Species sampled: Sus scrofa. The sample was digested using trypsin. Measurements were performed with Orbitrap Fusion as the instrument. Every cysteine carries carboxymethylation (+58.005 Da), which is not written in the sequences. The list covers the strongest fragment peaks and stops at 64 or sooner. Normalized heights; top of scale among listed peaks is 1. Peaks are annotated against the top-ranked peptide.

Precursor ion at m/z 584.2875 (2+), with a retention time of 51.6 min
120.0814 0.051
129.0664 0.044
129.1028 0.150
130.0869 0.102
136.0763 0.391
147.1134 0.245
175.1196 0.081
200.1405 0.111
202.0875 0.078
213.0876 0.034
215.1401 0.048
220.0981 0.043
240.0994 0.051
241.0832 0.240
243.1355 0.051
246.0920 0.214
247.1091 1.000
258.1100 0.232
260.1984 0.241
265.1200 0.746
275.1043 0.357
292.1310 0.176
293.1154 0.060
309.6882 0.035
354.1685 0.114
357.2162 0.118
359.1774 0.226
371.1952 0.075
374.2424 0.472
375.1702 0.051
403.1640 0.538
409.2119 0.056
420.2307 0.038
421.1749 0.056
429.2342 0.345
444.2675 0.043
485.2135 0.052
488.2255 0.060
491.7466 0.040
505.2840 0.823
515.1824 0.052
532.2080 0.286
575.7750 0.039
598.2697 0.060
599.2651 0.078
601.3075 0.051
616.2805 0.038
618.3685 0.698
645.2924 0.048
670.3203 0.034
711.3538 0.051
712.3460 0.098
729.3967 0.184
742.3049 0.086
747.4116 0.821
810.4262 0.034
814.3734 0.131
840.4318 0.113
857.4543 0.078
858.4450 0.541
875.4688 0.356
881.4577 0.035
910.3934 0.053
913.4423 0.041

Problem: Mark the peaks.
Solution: y1-18 129.1028, y1-17 130.0869, imm Y 136.0763, y1 147.1134, int EL-28 215.1401, int QE-18 240.0994, int EL 243.1355, int MN 246.0920, int QE 258.1100, y2 260.1984, a2 265.1200, b2-18 275.1043, int YQ 292.1310, b2 293.1154, y5^2 309.6882, y3-17 357.2162, int LMN 359.1774, int QEL 371.1952, y3 374.2424, b3-18 403.1640, b3 421.1749, y7-18^2 429.2342, y4 505.2840, b4-18 532.2080, parent-17^2 575.7750, y5 618.3685, b5-18 645.2924, y6-18 729.3967, y6 747.4116, y7-18 857.4543, y7-17 858.4450, y7 875.4688

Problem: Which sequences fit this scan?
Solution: EYQELMNIK (prob. 99%)